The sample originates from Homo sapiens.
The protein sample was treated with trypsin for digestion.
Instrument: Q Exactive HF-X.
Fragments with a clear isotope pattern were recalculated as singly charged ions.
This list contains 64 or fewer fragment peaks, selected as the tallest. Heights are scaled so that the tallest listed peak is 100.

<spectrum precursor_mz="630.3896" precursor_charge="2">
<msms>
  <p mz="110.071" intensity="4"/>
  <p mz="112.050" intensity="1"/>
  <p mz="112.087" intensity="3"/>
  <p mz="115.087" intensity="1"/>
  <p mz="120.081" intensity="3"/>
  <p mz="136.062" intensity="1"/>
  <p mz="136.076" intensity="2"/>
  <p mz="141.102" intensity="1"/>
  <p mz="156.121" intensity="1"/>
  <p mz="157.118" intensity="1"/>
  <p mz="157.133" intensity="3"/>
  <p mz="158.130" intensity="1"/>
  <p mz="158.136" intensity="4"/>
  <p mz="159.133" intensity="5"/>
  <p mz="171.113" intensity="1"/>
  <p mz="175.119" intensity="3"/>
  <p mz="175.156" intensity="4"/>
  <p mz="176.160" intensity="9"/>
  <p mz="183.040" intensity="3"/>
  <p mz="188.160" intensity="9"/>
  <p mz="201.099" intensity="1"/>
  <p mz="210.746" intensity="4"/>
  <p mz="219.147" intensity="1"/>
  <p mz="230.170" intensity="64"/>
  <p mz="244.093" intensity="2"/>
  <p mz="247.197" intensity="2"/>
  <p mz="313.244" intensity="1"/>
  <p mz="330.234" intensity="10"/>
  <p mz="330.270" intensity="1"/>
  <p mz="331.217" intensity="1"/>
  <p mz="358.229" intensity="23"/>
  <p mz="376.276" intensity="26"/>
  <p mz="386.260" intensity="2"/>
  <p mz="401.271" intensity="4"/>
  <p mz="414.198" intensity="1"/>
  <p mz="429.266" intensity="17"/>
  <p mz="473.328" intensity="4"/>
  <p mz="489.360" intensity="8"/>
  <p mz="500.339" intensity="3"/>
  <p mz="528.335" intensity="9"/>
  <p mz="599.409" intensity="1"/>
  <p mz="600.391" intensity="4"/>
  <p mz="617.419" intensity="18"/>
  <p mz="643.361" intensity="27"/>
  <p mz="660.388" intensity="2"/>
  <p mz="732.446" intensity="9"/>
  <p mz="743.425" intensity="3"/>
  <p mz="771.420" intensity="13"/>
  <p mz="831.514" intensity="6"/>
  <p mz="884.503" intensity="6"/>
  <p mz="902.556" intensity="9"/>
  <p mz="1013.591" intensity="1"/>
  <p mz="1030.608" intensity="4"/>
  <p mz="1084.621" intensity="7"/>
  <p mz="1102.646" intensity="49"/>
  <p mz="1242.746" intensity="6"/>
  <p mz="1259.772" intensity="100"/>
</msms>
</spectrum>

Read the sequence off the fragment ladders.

Precursor m/z 630.3896, charge 2+, neutral mass 1258.765 Da.

The y series is read from the C-terminus and starts from water plus a proton (19.018):
y1 376.276: +357.258 = K(+229.16)
y2 489.360: +113.084 = L/I
y3 617.419: +128.059 = Q
y4 732.446: +115.027 = D
y5 831.514: +99.068 = V
y6 902.556: +71.042 = A
Between the last y ion and the whole peptide (MH+): 357.22 = Q with the terminal +229.16

For the b series, read from the N-terminus and start from a proton (1.007):
b1 358.229: +357.222 = Q with the terminal +229.16
b2 429.266: +71.037 = A
b3 528.335: +99.069 = V
b4 643.361: +115.026 = D
b5 771.420: +128.059 = Q
b6 884.503: +113.083 = L/I
Delta (MH+ - H2O - last b): 357.26 = K(+229.16)

(+229.16)-QAVDQIK(+229.16) matches; calculated mass 1258.765 Da. Caveat: nothing in these steps tells L from I.

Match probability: 0.99
Marked peaks:
mz,ion
376.276,y1
489.360,y2
617.419,y3
732.446,y4
831.514,y5
902.556,y6
358.229,b1
429.266,b2
528.335,b3
643.361,b4
771.420,b5
884.503,b6
599.409,y3-18
600.391,y3-17
330.234,a1
401.271,a2
500.339,a3
743.425,a5
1259.772,p
414.198,int. AVDQ
230.170,tag ion